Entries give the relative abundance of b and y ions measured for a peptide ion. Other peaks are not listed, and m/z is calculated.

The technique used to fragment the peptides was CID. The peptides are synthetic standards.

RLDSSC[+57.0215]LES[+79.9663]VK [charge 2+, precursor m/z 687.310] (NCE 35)
BEGIN PEAKS
246.181(33) y2
270.192(15) b2
280.145(2) b5 2+
328.157(10) y5 2+
360.161(9) b6 2+
385.219(100) b3
408.172(3) y6 2+
413.180(36) y3
416.703(13) b7 2+
472.251(13) b4
481.224(6) b8 2+
495.204(7) y8 2+
542.222(15) y4
552.718(4) y9 2+
559.283(50) b5
564.723(4) b9 2+
609.260(8) y10 2+
614.257(3) b10 2+
655.306(65) y5
719.314(23) b6
815.337(5) y6
832.398(46) b7
902.369(9) y7
961.441(72) b8
989.401(64) y8
1104.428(10) y9
1217.512(6) y10
1227.508(12) b10
END PEAKS

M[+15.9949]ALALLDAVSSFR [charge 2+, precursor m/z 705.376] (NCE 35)
BEGIN PEAKS
219.080(6) b2
322.187(16) y2
332.164(25) b3
391.196(3) y7 2+
403.201(25) b4
409.219(100) y3
447.738(3) y8 2+
496.251(56) y4
504.280(5) y9 2+
516.285(35) b5
595.320(49) y5
596.340(32) y11 2+
629.369(57) b6
631.859(17) y12 2+
666.357(38) y6
744.396(24) b7
781.384(70) y7
815.433(24) b8
894.468(84) y8
914.502(43) b9
1001.534(87) b10
1007.552(44) y9
1078.589(65) y10
1088.566(13) b11
1191.673(21) y11
1235.634(5) b12
1262.710(8) y12
END PEAKS

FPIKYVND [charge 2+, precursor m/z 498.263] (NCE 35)
BEGIN PEAKS
245.128(10) b2
248.088(10) y2
347.156(1) y3
358.213(6) b3
374.723(1) b6 2+
376.203(2) y6 2+
424.729(100) y7 2+
431.745(10) b7 2+
486.307(4) b4
510.219(2) y4
638.314(14) y5
649.371(1) b5
748.439(18) b6
751.398(33) y6
848.451(8) y7
862.482(7) b7
END PEAKS

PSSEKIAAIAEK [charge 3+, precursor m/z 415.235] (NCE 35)
BEGIN PEAKS
147.113(12) y1
185.092(17) b2
230.642(2) y4 2+
265.134(2) b5 2+
272.124(3) b3
276.155(3) y2
301.679(6) y6 2+
321.676(22) b6 2+
347.193(13) y3
357.195(17) b7 2+
358.221(29) y7 2+
392.714(19) b8 2+
401.167(26) b4
422.269(3) y8 2+
449.256(5) b9 2+
460.277(18) y4
484.774(5) b10 2+
486.790(7) y9 2+
529.262(31) b5
530.306(65) y10 2+
531.314(49) y5
549.295(7) b11 2+
573.822(100) y11 2+
602.351(63) y6
642.346(3) b6
713.383(2) b7
715.435(13) y7
784.420(3) b8
843.530(1) y8
897.504(1) b9
END PEAKS

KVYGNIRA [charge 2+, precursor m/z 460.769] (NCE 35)
BEGIN PEAKS
228.171(7) b2
359.240(2) y3
391.234(3) b3
396.722(1) y7 2+
416.245(7) b7 2+
473.283(2) y4
530.305(18) y5
693.368(100) y6
792.436(49) y7
END PEAKS

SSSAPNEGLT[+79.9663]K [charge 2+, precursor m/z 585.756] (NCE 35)
BEGIN PEAKS
175.071(4) b2
262.103(8) b3
328.127(4) y2
333.140(12) b4
371.163(5) y6 2+
419.689(27) y7 2+
430.193(2) b5
441.211(13) y3
455.208(6) y8 2+
498.232(36) y4
542.240(5) y10 2+
544.236(9) b6
627.275(3) y5
673.279(4) b7
741.318(6) y6
838.371(82) y7
843.384(4) b9
909.408(100) y8
996.440(15) y9
1024.398(4) b10
END PEAKS

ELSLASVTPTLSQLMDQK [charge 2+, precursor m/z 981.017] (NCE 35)
BEGIN PEAKS
390.198(3) y3
514.287(3) b5
521.239(3) y4
601.319(2) b6
634.323(5) y5
700.388(7) b7
724.377(3) y13 2+
759.895(2) y14 2+
762.381(4) y6
801.435(10) b8
816.437(5) y15 2+
849.413(15) y7
859.953(5) y16 2+
898.488(2) b9
916.495(2) y17 2+
962.498(30) y8
1063.545(3) y9
1112.620(3) b11
1160.598(90) y10
1199.652(2) b12
1261.646(100) y11
1327.710(1) b13
1360.714(10) y12
1440.794(2) b14
1447.746(26) y13
1518.783(9) y14
1571.835(2) b15
1686.862(2) b16
1814.920(3) b17
END PEAKS

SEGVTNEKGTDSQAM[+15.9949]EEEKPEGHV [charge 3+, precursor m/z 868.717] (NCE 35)
BEGIN PEAKS
255.145(1) y2
274.103(2) b3
312.167(9) y3
333.682(2) y6 2+
373.172(21) b4
423.204(2) b8 2+
441.209(3) y4
451.714(2) b9 2+
462.725(2) y8 2+
474.219(10) b5
502.238(1) b10 2+
527.246(7) y9 2+
538.262(38) y5
559.752(9) b11 2+
588.262(2) b6
600.764(12) y10 2+
603.268(2) b12 2+
636.282(13) y11 2+
666.357(36) y6
667.297(16) b13 2+
700.312(4) y12 2+
702.815(8) b14 2+
717.305(5) b7
743.828(29) y13 2+
776.333(4) b15 2+
795.400(30) y7
801.341(11) y14 2+
845.400(9) b8
851.865(56) y15 2+
902.421(2) b9
905.376(4) b17 2+
924.442(13) y8
944.423(2) y17 2+
969.897(11) b18 2+
1003.469(5) b10
1008.944(4) y18 2+
1033.945(32) b19 2+
1053.485(21) y9
1065.966(100) y19 2+
1082.471(2) b20 2+
1116.490(7) y20 2+
1118.496(24) b11
1146.992(18) b21 2+
1175.503(10) b22 2+
1200.520(15) y10
1205.528(4) b12
1244.032(4) b23 2+
1271.557(6) y11
1333.587(7) b13
1404.624(6) b14
1486.648(5) y13
1551.659(2) b15
1680.702(2) b16
1809.744(1) b17
1938.787(2) b18
END PEAKS

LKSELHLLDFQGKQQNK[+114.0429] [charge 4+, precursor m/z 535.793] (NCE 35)
BEGIN PEAKS
242.186(6) b2
261.156(11) y1
354.706(7) b6 2+
375.199(5) y2
402.867(1) y9 3+
408.720(4) y6 2+
411.248(7) b7 2+
440.562(2) y10 3+
442.247(1) b11 3+
458.261(5) b4
461.254(1) b12 3+
467.790(6) b8 2+
472.749(3) y7 2+
478.256(2) y11 3+
503.257(18) y3
503.952(3) b13 3+
523.943(5) y12 3+
525.303(10) b9 2+
546.283(7) y8 2+
546.638(6) b14 3+
561.637(22) y13 3+
571.345(3) b5
589.325(5) b15 3+
598.837(5) b10 2+
603.797(7) y9 2+
604.651(3) y14 3+
627.339(15) b16 3+
631.316(2) y4
633.662(100) y15 3+
660.339(11) y10 2+
662.867(9) b11 2+
676.360(71) y16 3+
691.377(5) b12 2+
708.404(6) b6
716.881(5) y11 2+
755.425(4) b13 2+
759.411(1) y5
785.410(2) y12 2+
816.432(5) y6
819.454(5) b14 2+
821.488(1) b7
883.483(2) b15 2+
1049.599(1) b9
END PEAKS

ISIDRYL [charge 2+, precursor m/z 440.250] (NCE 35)
BEGIN PEAKS
132.102(5) y1
201.123(35) b2
293.171(1) b5 2+
295.165(4) y2
314.207(4) b3
340.192(14) y5 2+
374.703(43) b6 2+
383.708(45) y6 2+
429.234(5) b4
451.266(4) y3
566.293(33) y4
585.336(5) b5
679.377(100) y5
748.399(26) b6
766.409(41) y6
END PEAKS

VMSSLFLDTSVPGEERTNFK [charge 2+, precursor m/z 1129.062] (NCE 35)
BEGIN PEAKS
509.272(1) y4
518.264(2) b5
665.373(9) y5
682.844(3) y12 2+
740.357(3) y13 2+
794.416(10) y6
870.434(4) y15 2+
893.444(7) b8
923.458(2) y7
925.454(3) b17 2+
926.976(4) y16 2+
970.492(4) y17 2+
980.480(5) y8
982.475(3) b18 2+
994.491(6) b9
1014.008(5) y18 2+
1056.009(6) b19 2+
1077.532(100) y9
1079.528(10) y19 2+
1081.523(10) b10
1176.601(6) y10
1180.592(4) b11
1263.633(10) y11
1364.680(30) y12
1479.707(15) y13
1592.792(9) y14
1739.860(4) y15
1748.852(3) b16
1852.944(1) y16
1963.943(1) b18
END PEAKS

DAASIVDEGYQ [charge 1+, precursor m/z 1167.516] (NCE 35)
BEGIN PEAKS
458.225(3) b5
496.204(3) y4
557.293(8) b6
611.231(17) y5
672.320(10) b7
710.299(21) y6
801.362(29) b8
823.383(9) y7
858.384(38) b9
910.415(11) y8
981.452(10) y9
1021.447(100) b10
1052.490(2) y10
END PEAKS